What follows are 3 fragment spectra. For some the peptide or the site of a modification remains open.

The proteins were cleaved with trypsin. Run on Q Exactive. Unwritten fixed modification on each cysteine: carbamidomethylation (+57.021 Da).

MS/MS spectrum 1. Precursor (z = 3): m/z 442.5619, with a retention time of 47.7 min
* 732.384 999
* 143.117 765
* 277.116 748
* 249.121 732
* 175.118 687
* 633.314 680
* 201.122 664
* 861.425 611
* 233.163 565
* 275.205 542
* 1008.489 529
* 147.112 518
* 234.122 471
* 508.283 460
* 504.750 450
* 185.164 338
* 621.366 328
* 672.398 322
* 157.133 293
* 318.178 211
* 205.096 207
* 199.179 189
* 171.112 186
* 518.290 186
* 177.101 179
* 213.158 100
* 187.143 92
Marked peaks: y1 at 147.112; y2 at 275.205; y4 at 518.290; y5 at 633.314; y6 at 732.384; y7 at 861.425; y8 at 1008.489; y8^2+ at 504.750; b2 at 205.096; b3 at 318.178; a2 at 177.101; int GI-CO at 143.117; int GI at 171.112; int FE-CO at 249.121; int FE at 277.116
Rank 1: FGIFEVDQN[+0.9840]KK
Posterior probability: 0.80
Competing matches: FGIFEVDQ[+0.9840]NKK [0.20]
These differ only in where the modification sits.

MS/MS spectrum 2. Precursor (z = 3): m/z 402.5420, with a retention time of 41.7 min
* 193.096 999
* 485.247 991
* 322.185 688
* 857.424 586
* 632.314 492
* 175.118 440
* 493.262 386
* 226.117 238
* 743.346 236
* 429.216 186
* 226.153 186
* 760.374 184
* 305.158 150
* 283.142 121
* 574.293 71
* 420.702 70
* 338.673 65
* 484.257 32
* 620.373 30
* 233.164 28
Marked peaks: y1 at 175.118; y2 at 322.185; y3 at 485.247; y4 at 632.314; y5 at 760.374; y6 at 857.424; y6^2+ at 429.216; y7^2+ at 493.262; b5 at 574.293; y2-NH3 at 305.158; y5-NH3 at 743.346; y6-NH3^2+ at 420.702; a2 at 193.096; int PQ at 226.117; int KP at 226.153
Rank 1: GYKPQFYFR
Posterior probability: 0.99
Calculated monoisotopic mass: 1204.6029 Da | Specificity: one end was not made by the enzyme

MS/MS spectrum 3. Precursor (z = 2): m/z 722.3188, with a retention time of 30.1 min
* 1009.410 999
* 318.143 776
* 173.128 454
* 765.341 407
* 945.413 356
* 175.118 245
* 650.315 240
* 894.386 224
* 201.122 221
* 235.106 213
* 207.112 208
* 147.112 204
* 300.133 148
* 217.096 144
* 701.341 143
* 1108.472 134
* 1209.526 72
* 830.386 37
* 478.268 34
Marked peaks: y1 at 147.112; y4 at 478.268; y6 at 650.315; y7 at 765.341; y8 at 894.386; y9 at 1009.410; y10 at 1108.472; y11 at 1209.526; b2 at 235.106; y7-CH4SO at 701.341; y8-CH4SO at 830.386; y9-CH4SO at 945.413; b2-H2O at 217.096; b3-H2O at 318.143; a2 at 207.112; int TV-CO at 173.128; int TV at 201.122
Rank 1: FSTVN[+0.9840]EDGDM[+15.9949]ALK
Posterior probability: 0.99
Calculated monoisotopic mass: 1442.6235 Da | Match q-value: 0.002